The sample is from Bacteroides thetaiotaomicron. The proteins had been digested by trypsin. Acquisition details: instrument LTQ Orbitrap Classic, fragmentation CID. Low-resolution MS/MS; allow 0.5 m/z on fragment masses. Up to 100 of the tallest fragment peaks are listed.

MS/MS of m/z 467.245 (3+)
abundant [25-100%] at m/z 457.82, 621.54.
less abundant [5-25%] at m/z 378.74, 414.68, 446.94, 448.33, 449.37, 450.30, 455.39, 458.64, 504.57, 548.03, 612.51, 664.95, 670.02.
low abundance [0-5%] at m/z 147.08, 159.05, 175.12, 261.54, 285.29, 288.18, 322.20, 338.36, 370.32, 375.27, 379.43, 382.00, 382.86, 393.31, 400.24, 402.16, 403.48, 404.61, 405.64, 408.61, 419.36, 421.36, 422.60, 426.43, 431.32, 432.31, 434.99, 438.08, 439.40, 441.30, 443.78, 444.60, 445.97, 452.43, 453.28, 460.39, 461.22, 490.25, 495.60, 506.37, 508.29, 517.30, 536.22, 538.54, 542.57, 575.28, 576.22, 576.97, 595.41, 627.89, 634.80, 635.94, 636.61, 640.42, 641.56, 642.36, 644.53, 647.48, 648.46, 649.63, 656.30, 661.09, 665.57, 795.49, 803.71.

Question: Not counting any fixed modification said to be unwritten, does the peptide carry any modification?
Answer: No, none to report.

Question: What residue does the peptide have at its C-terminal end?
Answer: Lysine, symbol K.

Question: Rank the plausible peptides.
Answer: ASFSDVKENFKK, probability 99%

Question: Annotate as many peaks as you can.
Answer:
| m/z | ion |
|---|---|
| 621.54 | y(10)^2 |
| 664.95 | y(11)^2 |
| 548.03 | y(9)^2 |
| 446.94 | y(7)^2 |
| 612.51 | y(10)-H2O^2 |
| 414.68 | y(10)^3 |
| 504.57 | y(8)^2 |
| 443.78 | y(11)^3 |
| 288.18 | b(3)-H2O |
| 159.05 | b(2) |

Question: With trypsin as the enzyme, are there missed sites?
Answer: 2 altogether: after K7 and K11.

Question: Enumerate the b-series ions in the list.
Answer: b2.

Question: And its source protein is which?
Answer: Membrane protein (BatF92_40000, A0A679HTW0), residues 37 to 48 (shared; other genes: 2).

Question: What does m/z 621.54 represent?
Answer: m/z 621.54: y(10)^2, the last 10 residues (FSDVKENFKK), charge 2+.